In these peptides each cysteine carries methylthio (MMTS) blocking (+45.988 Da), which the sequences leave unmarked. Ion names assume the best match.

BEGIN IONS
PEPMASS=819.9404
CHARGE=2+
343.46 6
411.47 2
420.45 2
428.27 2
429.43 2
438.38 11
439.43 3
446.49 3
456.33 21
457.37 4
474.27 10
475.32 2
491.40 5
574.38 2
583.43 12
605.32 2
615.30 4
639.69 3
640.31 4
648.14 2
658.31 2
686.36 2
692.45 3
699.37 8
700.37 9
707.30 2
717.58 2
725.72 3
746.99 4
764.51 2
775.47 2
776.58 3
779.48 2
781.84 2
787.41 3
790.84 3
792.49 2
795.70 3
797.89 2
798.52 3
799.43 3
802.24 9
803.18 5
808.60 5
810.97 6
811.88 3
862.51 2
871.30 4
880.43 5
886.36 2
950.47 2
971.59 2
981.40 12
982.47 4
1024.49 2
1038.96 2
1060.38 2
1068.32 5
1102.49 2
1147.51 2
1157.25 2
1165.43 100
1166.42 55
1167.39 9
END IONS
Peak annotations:
b5-H2O+	456.33
b5-H2O+ 13C	457.37
b5+	474.27
b5+ 13C	475.32
y9++	491.40
y11++	583.43
y5+	615.30
b7-H2O+	640.31
b7+	658.31
y7+	787.41
precursor-H2O++	810.97
y9+	981.40
y9+ 13C	982.47
y10+	1068.32
y11+	1165.43
y11+ 13C	1166.42
Peptide candidates:
1. TSATIPSPPTAPLETR (99%)
Mods: none
Calculated mass: 1637.8625 Da
Precursor mass error: +2.3 ppm
Cleavages seen: 5 of 15
Organism: Bemisia tabaci

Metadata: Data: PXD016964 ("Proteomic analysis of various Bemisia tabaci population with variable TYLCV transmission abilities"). Source species: Bemisia tabaci. Sample conditions: material: whole adult insects; medium: cotton seedlings. Digest: trypsin. For these measurements the instrument was LTQ Orbitrap Velos. Fragment tolerance: 0.5 m/z.